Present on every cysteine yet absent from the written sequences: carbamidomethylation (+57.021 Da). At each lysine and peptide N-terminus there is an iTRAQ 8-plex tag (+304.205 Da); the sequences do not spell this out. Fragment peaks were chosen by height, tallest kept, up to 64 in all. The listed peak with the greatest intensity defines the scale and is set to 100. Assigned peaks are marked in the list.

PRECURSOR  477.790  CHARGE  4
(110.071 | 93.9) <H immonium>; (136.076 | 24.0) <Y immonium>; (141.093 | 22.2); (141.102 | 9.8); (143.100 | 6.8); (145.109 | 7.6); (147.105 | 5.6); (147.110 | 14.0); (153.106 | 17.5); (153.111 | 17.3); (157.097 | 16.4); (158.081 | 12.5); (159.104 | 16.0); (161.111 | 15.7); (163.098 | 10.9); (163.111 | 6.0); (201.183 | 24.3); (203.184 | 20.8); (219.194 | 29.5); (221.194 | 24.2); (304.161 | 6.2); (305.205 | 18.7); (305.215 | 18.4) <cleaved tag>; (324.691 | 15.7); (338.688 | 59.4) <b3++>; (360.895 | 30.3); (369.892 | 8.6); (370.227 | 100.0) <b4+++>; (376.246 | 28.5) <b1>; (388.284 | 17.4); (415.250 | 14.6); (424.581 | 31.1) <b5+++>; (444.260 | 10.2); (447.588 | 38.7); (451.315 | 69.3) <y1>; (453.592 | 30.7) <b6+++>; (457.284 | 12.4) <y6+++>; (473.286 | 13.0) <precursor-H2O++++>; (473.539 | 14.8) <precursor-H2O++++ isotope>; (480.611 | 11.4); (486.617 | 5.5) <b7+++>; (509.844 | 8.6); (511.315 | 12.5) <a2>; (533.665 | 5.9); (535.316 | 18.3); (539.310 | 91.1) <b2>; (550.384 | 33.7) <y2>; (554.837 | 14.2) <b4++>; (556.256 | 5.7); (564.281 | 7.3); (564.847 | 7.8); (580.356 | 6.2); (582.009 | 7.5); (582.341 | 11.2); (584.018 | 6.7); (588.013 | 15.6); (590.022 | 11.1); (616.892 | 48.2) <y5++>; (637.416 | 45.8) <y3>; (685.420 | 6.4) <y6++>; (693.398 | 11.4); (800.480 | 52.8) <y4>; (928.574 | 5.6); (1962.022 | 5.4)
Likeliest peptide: AYHKYSVK
Posterior probability: 0.99
Modified residues: only the fixed ones; Matched intensity: 58%; Backbone bonds with an ion: 7 of 7

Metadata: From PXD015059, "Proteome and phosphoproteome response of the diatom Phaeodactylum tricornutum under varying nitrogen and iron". The sample was sourced from Phaeodactylum tricornutum. Sample details: material: cells; fraction: fraction 2. Recorded on LTQ Orbitrap Velos.